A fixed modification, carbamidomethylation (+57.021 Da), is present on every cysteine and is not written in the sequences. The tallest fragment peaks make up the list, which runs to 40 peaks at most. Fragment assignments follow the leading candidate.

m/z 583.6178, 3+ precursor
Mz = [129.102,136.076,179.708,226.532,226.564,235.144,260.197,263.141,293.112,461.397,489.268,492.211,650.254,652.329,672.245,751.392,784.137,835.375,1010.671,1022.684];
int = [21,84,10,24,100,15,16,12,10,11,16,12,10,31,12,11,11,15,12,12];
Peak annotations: 260.20: y2, 489.27: y4, 652.33: y5, 751.39: y6, 835.38: b7, 129.10: y1-H2O, 263.14: b5-H2O++, 293.11: int(YE), 492.21: int(VYND), 136.08: imm. Y
Candidate peptides:
1) LKEGDYEYVYNDIK: 90%
Monoisotopic mass: 1747.8305 Da
Matched intensity: 51%
Bonds covered: 5 of 13
Residues whose order the peaks leave open: L1-E7, N11-D12, I13-K14

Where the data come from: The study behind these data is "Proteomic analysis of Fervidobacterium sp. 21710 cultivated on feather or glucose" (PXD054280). Proteins extracted by bead-beating, short SDS-PAGE migration, single band excised, cysteines alkylated, trypsin digestion; peptides analysed on Orbitrap Exploris 480 in data-dependent mode; spectral counting. Sample conditions: organism: Fervidobacterium sp; strain: DSM 21710; genome: CP126500. Peptides were produced with trypsin as the protease. The spectra were recorded on Orbitrap Exploris 480.